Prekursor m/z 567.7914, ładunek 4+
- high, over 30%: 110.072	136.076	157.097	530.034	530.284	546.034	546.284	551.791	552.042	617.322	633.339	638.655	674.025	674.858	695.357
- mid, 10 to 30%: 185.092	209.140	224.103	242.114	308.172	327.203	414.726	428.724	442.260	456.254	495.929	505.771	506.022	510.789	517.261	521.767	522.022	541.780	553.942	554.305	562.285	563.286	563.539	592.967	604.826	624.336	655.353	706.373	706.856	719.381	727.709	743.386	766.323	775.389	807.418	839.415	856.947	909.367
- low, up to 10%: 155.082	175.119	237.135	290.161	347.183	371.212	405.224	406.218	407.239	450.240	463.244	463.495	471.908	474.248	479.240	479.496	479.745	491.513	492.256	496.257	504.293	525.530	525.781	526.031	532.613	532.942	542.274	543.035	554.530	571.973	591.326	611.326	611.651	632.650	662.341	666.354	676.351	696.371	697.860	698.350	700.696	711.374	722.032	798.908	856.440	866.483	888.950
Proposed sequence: SPGLHVQHM[Oxidation]GTSHGITRPSPR - 99%
Theoretical neutral mass: 2267.1342 Da
Matched intensity: 66%
Bonds covered: 15 of 20
From protein: Coiled-coil domain-containing protein 6 (CCDC6, Q16204)
Measured neutral mass: 2267.136 Da
Peak annotations:
y1: 175.119
y4: 456.254
y8(2+): 442.260
y9(2+): 510.789
y10(2+): 554.305
y11(2+): 604.826
y12(2+): 633.339
y13(2+): 706.856
y14(2+): 775.389
y14(3+): 517.261
y15(2+): 839.415
y16(2+): 888.950
y16(3+): 592.967
y17(3+): 638.655
y18(3+): 676.351
y19(3+): 695.357
y19(4+): 521.767
y20(3+): 727.709
y20(4+): 546.034
b2: 185.092
b3: 242.114
b5: 492.256
b6: 591.326
b7: 719.381
b8: 856.440
b8(2+): 428.724
y8-17: 866.483
y12-18(2+): 624.336
y13-64(2+): 674.858
y13-17(2+): 698.350
y14-64(2+): 743.386
y15-64(2+): 807.418
y16-64(2+): 856.947
b3-18: 224.103
b5-18: 474.248
a2: 157.097
parent-64(4+): 551.791
parent-18(4+): 563.286
parent-17(4+): 563.539
int PG: 155.082
int HV-28: 209.140
int HV: 237.135
int GLH: 308.172
int PGLH: 405.224
int GLHV: 407.239
int PGLHV: 504.293
H immonium: 110.072
y19(4+) iso1: 522.022
y20(4+) iso1: 546.284
parent-64(4+) iso1: 552.042

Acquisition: Organism: Homo sapiens. Spectra were acquired by HCD fragmentation.